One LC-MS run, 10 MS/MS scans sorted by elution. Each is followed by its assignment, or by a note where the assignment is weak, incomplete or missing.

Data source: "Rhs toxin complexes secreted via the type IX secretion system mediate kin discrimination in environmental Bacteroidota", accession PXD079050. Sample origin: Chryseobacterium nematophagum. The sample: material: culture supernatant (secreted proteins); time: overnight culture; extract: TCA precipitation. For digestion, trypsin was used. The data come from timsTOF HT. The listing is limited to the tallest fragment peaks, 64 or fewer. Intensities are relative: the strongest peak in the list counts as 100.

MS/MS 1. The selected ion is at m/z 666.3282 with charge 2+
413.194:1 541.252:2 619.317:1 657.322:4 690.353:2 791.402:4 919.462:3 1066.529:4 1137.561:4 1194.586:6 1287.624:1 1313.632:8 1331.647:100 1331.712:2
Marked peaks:
413.194	b4
541.252	b5
619.317	y5
657.322	precursor-H2O++
690.353	y6
791.402	y7
919.462	y8
1066.529	y9
1137.561	y10
1194.586	y11
1331.647	precursor
Proposed sequence: HGAFQTAQNTTR
ID confidence: near certain, 99%
Could also be: n/a
Precursor mass error: +3.0 ppm | Cleavages seen: 7 of 11 | Organism: Chryseobacterium nematophagum | Residues the ladder does not order: Q8-R12

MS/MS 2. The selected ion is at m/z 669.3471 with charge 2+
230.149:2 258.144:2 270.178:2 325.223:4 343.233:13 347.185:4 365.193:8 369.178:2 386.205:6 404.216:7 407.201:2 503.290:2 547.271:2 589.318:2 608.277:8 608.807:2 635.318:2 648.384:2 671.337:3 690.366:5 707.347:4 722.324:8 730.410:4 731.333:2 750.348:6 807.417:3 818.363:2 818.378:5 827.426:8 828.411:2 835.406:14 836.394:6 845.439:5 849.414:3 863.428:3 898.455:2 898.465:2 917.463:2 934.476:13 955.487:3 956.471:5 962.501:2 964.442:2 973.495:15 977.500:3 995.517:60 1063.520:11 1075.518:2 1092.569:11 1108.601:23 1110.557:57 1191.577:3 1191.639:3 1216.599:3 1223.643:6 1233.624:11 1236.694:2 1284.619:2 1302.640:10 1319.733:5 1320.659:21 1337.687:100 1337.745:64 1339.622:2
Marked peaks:
258.144	y2-NH3
347.185	b3-H2O
365.193	b3
386.205	y3-H2O
404.216	y3
547.271	y9-NH3++
608.277	b5
722.324	b6
730.410	y6
807.417	a7
818.378	b7-NH3
827.426	y7-H2O
828.411	y7-NH3
835.406	b7
845.439	y7
934.476	b8
955.487	y8-H2O
956.471	y8-NH3
973.495	y8
1063.520	b9
1110.557	y9
1191.577	b10
1223.643	y10
1337.687	precursor
Proposed sequence: NLHQDNLVEQK
ID confidence: near certain, 99%
Could also be: n/a
Precursor mass error: +4.6 ppm | Cleavages seen: 10 of 10 | Residues the ladder does not order: none

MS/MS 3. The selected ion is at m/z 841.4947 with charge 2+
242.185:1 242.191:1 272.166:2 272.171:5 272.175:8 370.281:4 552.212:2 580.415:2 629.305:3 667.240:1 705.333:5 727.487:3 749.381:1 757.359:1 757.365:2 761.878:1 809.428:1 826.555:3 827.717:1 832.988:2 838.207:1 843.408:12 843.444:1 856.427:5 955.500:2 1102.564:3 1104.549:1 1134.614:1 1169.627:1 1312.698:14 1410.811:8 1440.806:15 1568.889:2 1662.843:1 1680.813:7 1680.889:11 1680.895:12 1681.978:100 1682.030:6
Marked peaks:
242.185	b2
272.171	y2
370.281	b3
580.415	b5
629.305	y6
727.487	b6
757.359	y7
826.555	b7
856.427	y8
955.500	y9
1102.564	y10
1312.698	y12
1410.811	b13
1440.806	y13
1568.889	y14
1681.978	precursor
Proposed sequence: IKKPLFVVQGANDPR
ID confidence: near certain, 99%
Could also be: n/a
Precursor mass error: +4.4 ppm | Cleavages seen: 9 of 14 | Residues the ladder does not order: P4-L5, G10-D13, P14-R15

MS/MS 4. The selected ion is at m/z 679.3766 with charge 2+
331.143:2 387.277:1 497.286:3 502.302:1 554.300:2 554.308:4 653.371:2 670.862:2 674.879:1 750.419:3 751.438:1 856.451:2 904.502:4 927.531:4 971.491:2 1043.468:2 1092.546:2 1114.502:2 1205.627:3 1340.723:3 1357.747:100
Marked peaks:
387.277	y3
502.302	y4
670.862	precursor-NH3++
856.451	b8
971.491	b9
1357.747	precursor
Proposed sequence: RAELGITDDLVR
ID confidence: toss-up, 60%
Could also be: n/a

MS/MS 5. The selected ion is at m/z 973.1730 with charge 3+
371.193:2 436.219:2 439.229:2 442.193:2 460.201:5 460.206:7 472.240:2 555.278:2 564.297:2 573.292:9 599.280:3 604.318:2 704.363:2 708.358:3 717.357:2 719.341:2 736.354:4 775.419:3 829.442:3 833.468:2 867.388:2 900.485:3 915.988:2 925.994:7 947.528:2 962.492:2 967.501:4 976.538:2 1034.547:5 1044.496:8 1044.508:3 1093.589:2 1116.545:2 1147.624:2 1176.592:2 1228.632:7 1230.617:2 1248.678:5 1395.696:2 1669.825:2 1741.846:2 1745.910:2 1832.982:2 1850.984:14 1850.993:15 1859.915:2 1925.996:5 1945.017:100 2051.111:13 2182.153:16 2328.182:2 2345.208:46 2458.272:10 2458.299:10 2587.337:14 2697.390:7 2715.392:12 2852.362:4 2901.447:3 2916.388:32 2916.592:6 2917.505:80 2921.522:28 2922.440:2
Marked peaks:
371.193	internal QEI
442.193	b4-H2O
460.206	b4
472.240	internal TQEI
555.278	b5-H2O
564.297	y5
573.292	b5
704.363	internal PDKYVT
708.358	a6
736.354	b6
833.468	y8
867.388	b7
925.994	y17++
947.528	y9
967.501	precursor-NH3+++
1034.547	y10
1147.624	y11
1248.678	y12
1669.825	b14
1832.982	y17-H2O
1850.984	y17
2051.111	y19
2182.153	y20
2328.182	y21-NH3
2345.208	y21
2458.299	y22
2587.337	y23
2697.390	y24-H2O
2715.392	y24
2917.505	precursor
Proposed sequence: TTQEIYMTVPDKYVTLSNGVLKDSSK
ID confidence: near certain, 99%
Could also be: n/a
Precursor mass error: +6.2 ppm | Cleavages seen: 13 of 25 | Residues the ladder does not order: T8-V9, P10-V14, G19-L21, K22-K26

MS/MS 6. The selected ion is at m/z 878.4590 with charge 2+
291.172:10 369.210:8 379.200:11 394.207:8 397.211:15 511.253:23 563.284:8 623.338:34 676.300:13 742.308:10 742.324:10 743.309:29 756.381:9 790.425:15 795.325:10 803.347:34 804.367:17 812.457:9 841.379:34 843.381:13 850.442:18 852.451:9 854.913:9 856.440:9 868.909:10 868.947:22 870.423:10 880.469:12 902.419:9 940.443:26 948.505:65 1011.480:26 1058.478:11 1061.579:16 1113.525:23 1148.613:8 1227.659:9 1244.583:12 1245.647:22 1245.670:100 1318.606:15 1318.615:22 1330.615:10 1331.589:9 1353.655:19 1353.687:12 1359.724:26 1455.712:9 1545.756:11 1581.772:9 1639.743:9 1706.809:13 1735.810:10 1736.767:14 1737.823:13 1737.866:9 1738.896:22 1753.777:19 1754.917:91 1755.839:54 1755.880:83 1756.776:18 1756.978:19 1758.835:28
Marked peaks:
291.172	y3
379.200	b4-H2O
397.211	b4
511.253	b5
623.338	y13++
790.425	y8
948.505	y10
1061.579	y11
1148.613	y12
1227.659	y13-H2O
1245.670	y13
1359.724	y14
Proposed sequence: (pyro)-QVSVNPSIGTLTEGVSGK
ID confidence: very likely, 90%
Could also be: n/a
Precursor mass error: -0.9 ppm | Cleavages seen: 7 of 17 | Organism: Chryseobacterium nematophagum | Residues the ladder does not order: Q1-V4, G9-T10, L11-V15, S16-K18
Probable co-eluting peptide: ASYTSMTAVVFSDDMK, 2+, precursor 876.90. Ions: b7 742.308, y7 841.379, y8 940.443, b10 1011.480

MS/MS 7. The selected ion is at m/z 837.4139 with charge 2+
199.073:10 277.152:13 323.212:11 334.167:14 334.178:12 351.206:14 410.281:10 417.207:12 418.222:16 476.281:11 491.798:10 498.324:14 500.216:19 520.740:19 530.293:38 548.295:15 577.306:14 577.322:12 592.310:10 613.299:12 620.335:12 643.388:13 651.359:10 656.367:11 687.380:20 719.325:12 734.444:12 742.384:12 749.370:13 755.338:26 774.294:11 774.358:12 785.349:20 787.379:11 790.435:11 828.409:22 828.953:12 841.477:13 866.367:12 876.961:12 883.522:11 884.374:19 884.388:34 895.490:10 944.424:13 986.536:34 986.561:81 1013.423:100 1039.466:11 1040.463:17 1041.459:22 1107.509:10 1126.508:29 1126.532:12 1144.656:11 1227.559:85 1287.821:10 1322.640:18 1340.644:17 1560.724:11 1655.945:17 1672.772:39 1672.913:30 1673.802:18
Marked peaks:
334.178	b3
351.206	y3
530.293	b5-H2O
643.388	b6-H2O
755.338	y7
790.435	b7
828.409	precursor-H2O++
866.367	y8-H2O
884.388	y8
1013.423	y9
1126.508	y10
1227.559	y11
1322.640	y12-H2O
1340.644	y12
1560.724	y14
1673.802	precursor
Proposed sequence: IGYLTLEEMDGTFGK
ID confidence: near certain, 99%
Could also be: n/a
Precursor mass error: +6.8 ppm | Cleavages seen: 8 of 14 | Organism: Chryseobacterium nematophagum | Residues the ladder does not order: G2-Y3, M9-T12, F13-K15

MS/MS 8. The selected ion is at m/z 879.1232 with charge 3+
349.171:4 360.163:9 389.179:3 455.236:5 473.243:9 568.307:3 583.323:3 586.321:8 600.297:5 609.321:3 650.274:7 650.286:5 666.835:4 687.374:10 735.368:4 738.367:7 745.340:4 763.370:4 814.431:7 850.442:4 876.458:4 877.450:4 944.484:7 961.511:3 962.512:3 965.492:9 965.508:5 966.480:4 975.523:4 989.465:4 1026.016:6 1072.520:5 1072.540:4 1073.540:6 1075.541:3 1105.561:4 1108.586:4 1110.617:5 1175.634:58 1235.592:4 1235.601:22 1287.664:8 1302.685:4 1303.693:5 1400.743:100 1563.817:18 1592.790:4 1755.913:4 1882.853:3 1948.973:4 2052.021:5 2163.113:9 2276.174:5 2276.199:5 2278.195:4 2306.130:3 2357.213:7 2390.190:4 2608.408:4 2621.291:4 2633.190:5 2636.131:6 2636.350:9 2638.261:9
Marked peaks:
349.171	y3
360.163	b3
455.236	b4-H2O
473.243	b4
568.307	b5-H2O
586.321	b5
609.321	y5
687.374	b6
738.367	y6
944.484	b8
965.492	y8
966.480	y16-NH3++
1072.540	b9
1073.540	y18-NH3++
1175.634	y10
1235.601	b10
1303.693	y11
1400.743	y12
1563.817	y13
1948.973	y16
2163.113	y18
2276.174	y19
2357.213	b20-NH3
Proposed sequence: EMVILTQEQYPQPINIEFLSDK
ID confidence: near certain, 99%
Could also be: n/a
Precursor mass error: +8.6 ppm | Cleavages seen: 13 of 21 | Residues the ladder does not order: E1-V3, Q7-E8, P13-I14, N15-I16, F18-L19, S20-K22

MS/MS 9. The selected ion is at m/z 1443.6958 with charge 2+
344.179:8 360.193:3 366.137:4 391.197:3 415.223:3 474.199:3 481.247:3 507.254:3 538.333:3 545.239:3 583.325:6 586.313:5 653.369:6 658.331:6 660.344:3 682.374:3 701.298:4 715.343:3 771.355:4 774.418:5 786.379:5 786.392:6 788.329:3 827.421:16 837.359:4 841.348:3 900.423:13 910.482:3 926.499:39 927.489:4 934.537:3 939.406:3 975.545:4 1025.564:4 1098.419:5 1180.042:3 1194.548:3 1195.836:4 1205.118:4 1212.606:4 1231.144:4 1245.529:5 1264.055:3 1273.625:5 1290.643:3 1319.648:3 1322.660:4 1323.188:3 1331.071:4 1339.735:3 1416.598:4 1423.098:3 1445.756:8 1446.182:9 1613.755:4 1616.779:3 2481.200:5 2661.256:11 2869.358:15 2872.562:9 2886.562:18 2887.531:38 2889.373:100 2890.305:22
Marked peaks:
415.223	y4
474.199	b4
545.239	b5
658.331	b6
786.379	b7
837.359	y7
900.423	b8
1098.419	y9
1273.625	b11
1613.755	y14
Proposed sequence: VQMDAIQNPLYGLVVFC(cam)TDC(cam)FGPNK
ID confidence: very likely, 90%
Could also be: n/a
Precursor mass error: +7.6 ppm | Cleavages seen: 9 of 24 | Organism: Chryseobacterium nematophagum | Residues the ladder does not order: V1-D4, P9-Y11, G12-F16, C17-T18, D19-F21, G22-K25

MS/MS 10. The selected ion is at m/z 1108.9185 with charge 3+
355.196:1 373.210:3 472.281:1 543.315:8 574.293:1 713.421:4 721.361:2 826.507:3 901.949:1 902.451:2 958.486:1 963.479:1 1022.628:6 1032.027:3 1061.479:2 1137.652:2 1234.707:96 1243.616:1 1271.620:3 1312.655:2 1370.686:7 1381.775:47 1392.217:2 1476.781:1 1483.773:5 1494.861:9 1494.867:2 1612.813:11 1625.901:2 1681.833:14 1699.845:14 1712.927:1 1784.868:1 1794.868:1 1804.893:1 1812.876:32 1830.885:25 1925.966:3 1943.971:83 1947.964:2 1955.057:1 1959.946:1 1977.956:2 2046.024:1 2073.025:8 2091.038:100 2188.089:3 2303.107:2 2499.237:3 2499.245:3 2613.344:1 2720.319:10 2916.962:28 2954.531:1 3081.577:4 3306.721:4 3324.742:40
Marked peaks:
355.196	y3-H2O
373.210	y3
472.281	y4
543.315	y5
713.421	y7
826.507	y8
963.479	b18-H2O++
1022.628	y10
1061.479	b10
1137.652	y11
1234.707	y12
1243.616	a12
1271.620	b12
1370.686	b13
1381.775	y13
1476.781	b28++
1483.773	b14
1494.861	y14
1612.813	b15
1625.901	y15
1681.833	b16-H2O
1699.845	b16
1712.927	y16
1812.876	b17-H2O
1830.885	b17
1925.966	b18-H2O
1943.971	b18
1955.057	y18
2073.025	b19-H2O
2091.038	b19
2188.089	b20
2303.107	b21
2499.237	b23
3081.577	b29
3324.742	precursor
Proposed sequence: TGDTLSDEKNPIVLESMIFPDPVIGIAVEPK
ID confidence: near certain, 99%
Could also be: n/a
Precursor mass error: +3.8 ppm | Cleavages seen: 17 of 30 | Organism: Chryseobacterium nematophagum | Residues the ladder does not order: T1-N10, P11-I12, P22-V23, G25-I26, P30-K31